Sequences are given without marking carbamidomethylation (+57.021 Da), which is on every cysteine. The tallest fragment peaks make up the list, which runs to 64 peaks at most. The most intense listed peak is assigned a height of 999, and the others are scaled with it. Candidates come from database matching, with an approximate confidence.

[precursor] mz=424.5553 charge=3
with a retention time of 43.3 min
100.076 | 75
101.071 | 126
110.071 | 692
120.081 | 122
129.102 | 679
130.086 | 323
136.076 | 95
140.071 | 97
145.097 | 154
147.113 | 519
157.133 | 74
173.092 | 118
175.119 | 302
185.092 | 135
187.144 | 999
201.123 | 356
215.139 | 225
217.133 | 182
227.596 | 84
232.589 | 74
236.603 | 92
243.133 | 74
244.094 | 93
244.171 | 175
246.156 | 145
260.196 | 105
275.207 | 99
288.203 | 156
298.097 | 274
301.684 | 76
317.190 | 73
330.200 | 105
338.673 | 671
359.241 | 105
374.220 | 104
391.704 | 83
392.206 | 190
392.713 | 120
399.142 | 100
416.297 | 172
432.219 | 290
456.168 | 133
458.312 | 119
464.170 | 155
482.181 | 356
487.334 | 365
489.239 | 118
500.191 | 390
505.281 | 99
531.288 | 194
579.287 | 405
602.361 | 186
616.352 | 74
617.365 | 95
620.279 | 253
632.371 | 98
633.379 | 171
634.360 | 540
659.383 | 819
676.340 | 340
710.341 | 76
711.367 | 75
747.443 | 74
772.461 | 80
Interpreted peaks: 110.071 imm(H), 129.102 y1-H2O, 130.086 y1-NH3, 147.113 y1, 244.094 internal-GDA, 244.171 y4++, 298.097 b2, 301.684 y5++, 399.142 b3, 416.297 y3, 482.181 b4-H2O, 487.334 y4, 500.191 b4, 602.361 y5, 659.383 y6, 772.461 y7
Interpretation: HCTTLGDALRK
Confidence: confident, 99%
Formula: C52H90N18O17S
Error: -0.9 ppm
Share of listed intensity explained: 38%
Bond coverage: 8 of 10
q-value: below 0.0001
Protein: Phospholipid-transporting ATPase IA (Atp8a1, P70704)
Measured neutral mass: 1270.644 Da
Stretches of unproven order: H1-C2, L9-R10

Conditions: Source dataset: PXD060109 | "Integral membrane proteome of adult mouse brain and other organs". The specimen is from Mus musculus. Sample conditions: genotype: wild type; material: spleen; extract: integral membrane fraction (carbonate-extracted); time: adult. The protease here was trypsin.